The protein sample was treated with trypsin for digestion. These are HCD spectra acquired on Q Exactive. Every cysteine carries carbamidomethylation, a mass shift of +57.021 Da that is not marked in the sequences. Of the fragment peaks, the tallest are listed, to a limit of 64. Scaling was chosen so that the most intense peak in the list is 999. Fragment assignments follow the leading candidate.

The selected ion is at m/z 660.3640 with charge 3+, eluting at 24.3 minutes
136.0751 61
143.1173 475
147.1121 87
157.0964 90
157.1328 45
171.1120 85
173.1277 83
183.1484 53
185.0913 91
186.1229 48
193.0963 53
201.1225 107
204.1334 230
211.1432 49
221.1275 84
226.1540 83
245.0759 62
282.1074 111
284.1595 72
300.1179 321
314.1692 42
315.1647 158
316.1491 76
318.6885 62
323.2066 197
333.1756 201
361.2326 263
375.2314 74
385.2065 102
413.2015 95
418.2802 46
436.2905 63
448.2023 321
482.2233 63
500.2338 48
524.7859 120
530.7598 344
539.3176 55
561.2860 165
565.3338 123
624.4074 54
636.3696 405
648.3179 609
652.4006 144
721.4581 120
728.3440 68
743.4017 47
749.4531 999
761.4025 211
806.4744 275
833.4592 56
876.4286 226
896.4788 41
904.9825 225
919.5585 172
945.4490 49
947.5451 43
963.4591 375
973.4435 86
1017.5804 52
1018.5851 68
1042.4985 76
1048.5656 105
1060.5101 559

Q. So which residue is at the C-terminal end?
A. That is lysine (K).

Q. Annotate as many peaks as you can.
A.
ion	m/z
a2	143.1173
y1	147.1121
int. PS-28	157.0964
b2	171.1120
int. IS-28	173.1277
int. IP-28	183.1484
int. PS	185.0913
y2-18	186.1229
int. IS	201.1225
y2	204.1334
int. IP	211.1432
int. PK	226.1540
int. DE	245.0759
int. PSD-18	282.1074
int. PSD	300.1179
int. IEA	314.1692
y3-18	315.1647
y3-17	316.1491
int. PPK	323.2066
y3	333.1756
int. LPSD	413.2015
int. IPPK	436.2905
y4	448.2023
int. PSDIS	500.2338
y10^2	530.7598
int. PKIEA	539.3176
y5	561.2860
int. PPKIE	565.3338
int. PPKIEA	636.3696
y6	648.3179
int. PKIEAL	652.4006
y7	761.4025
b8	806.4744
y8	876.4286
y17^2	904.9825
b9	919.5585
y9-18	945.4490
y9	963.4591
y10-18	1042.4985
y10	1060.5101

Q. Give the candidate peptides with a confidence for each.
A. GIPPKIEALPSDISIDEGK
Probability: 0.90

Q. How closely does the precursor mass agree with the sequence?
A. That is an error of +4.0 ppm, since the calculated m/z is 660.3614.

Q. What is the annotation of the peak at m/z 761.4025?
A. The ion observed at m/z 761.4025 is y7. It represents the last 7 residues (ISIDEGK), charge 1+.

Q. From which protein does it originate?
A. Titin (Ttn, A2ASS6), residues 35115 to 35133.